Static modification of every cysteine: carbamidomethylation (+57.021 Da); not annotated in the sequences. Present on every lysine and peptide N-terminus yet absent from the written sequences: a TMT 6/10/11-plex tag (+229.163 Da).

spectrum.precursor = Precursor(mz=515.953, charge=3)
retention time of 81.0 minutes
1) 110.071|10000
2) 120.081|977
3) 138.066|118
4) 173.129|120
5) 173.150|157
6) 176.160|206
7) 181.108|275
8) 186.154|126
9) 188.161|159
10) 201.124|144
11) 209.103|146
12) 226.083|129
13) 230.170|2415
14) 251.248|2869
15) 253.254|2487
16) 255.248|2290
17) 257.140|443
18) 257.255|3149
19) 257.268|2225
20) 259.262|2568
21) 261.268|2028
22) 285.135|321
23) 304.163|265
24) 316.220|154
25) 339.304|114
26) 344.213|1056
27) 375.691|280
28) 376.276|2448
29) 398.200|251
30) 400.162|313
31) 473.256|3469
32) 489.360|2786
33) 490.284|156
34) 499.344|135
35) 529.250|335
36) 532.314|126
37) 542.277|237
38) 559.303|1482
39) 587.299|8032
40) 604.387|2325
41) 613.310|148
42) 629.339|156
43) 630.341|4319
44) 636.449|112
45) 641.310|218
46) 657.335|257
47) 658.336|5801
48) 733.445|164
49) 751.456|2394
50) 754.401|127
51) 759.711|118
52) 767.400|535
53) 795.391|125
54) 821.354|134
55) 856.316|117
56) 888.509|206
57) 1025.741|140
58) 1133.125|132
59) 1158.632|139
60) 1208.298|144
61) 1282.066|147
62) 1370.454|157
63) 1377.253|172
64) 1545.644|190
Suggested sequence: NENAHFDIK [confident]
Modifications: only the fixed ones; Cleavages seen: 8 of 8; Order not shown by the fragments: none
Marked peaks: 110.071 [Imm-H]; 587.299 [b3]; 658.336 [b4]; 630.341 [a4]; 473.256 [b2]; 489.360 [y2]; 376.276 [y1]; 230.170 [whole tag]; 751.456 [y4]; 604.387 [y3]; 559.303 [a3]; 344.213 [b1]; 120.081 [Imm-F]; 767.400 [a5]; 257.140 [int HF-CO]; 529.250 [b7++]; 285.135 [int HF]; 400.162 [int HFD]; 181.108 [int AH-CO]; 398.200 [b5++]; 641.310 [b4-NH3]; 888.509 [y5]; 733.445 [y4-H2O]; 316.220 [a1]; 209.103 [int AH]; 795.391 [b5]

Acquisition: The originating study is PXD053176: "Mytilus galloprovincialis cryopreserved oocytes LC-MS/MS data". Species sampled: Mytilus galloprovincialis. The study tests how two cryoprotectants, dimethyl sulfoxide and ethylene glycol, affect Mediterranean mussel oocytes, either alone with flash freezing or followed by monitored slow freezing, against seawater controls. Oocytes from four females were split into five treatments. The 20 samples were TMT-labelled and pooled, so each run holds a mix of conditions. Conditions of this sample: material: oocytes; multiplexed conditions: seawater control, DMSO 1.5 M, ethylene glycol 1.5 M, each cryoprotectant with flash freezing or monitored slow freezing; fraction: 3. Enzyme: trypsin. Instrument: LTQ Orbitrap Elite.